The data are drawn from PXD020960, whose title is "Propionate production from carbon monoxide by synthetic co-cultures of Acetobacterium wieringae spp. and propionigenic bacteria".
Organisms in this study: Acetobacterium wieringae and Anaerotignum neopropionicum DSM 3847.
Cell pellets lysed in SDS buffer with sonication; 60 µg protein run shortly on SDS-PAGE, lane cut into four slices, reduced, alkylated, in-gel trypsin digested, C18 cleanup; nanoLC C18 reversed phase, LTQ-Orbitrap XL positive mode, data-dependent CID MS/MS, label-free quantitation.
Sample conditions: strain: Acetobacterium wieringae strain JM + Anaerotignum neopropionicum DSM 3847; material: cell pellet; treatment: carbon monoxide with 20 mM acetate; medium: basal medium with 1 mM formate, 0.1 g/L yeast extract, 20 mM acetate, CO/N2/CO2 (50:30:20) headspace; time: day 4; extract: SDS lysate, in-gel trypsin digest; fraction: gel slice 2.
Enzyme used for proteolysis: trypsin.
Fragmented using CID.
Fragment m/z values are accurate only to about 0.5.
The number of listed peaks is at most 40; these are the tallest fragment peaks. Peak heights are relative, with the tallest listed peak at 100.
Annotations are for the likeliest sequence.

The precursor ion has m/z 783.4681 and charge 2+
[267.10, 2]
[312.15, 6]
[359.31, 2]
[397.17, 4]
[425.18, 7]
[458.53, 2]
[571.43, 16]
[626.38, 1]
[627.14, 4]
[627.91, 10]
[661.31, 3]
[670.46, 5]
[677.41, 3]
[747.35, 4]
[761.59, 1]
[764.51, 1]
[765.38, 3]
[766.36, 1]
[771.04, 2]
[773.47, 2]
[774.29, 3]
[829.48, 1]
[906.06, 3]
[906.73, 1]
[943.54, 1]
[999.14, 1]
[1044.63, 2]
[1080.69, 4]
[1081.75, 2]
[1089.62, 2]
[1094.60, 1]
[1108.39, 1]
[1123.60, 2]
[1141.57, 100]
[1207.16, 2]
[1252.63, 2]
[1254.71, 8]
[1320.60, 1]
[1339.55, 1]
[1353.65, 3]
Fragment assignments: {"359.31": "y3 +IAR", "571.43": "y5 +LV", "1141.57": "y10", "1254.71": "y11 +I", "627.91": "y11²⁺", "1353.65": "y12 +V", "677.41": "y12²⁺", "312.15": "b3 +VLV", "425.18": "b4 +I", "397.17": "a4", "1080.69": "a10", "774.29": "prec-H2O²⁺"}
Assignment: VLVIPTNEELVIAR
Confidence: near certain
Molecular formula: C71H124N18O21; Precursor error: +1.8 ppm; Share of listed intensity explained: 75%; Protein match: Acetate kinase (ackA, A0A136WBA6); Species: Anaerotignum neopropionicum; Precursor neutral mass: 1564.922 Da; Order not shown by the fragments: V1-L2, P5-E9, L10-V11, I12-R14